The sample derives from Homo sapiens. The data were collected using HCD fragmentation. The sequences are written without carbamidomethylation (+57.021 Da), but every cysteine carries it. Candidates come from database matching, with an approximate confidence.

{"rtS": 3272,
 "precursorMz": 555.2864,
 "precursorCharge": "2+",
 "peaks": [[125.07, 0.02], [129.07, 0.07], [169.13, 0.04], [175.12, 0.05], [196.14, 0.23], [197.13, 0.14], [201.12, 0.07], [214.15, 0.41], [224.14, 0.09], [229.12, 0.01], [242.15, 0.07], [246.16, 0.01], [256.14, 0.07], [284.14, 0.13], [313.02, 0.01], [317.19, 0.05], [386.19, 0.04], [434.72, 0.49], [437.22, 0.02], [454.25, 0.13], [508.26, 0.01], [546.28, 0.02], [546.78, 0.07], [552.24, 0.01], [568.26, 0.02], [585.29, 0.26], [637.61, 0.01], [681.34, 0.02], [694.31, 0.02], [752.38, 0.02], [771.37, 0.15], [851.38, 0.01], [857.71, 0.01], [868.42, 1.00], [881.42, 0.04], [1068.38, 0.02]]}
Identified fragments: 175.12 (y1); 246.16 (y2); 317.19 (y3); 454.25 (y4); 585.29 (y5); 771.37 (y6); 386.19 (y6 2+); 868.42 (y7); 434.72 (y7 2+); 242.15 (b2); 568.26 (y5-NH3); 224.14 (b2-H2O); 214.15 (a2); 546.28 (prec-H2O 2+); 546.78 (prec-NH3 2+); 256.14 (internal PW-CO); 284.14 (internal PW); 552.24 (internal PWMH); 694.31 (internal PWMHAA)
Match: QIPWMHAAR
Assignment confidence: 99%
Alternative assignments: none
Elemental formula: C50H76N16O11S; Calculated monoisotopic mass: 1108.5600 Da; Share of listed intensity explained: 80%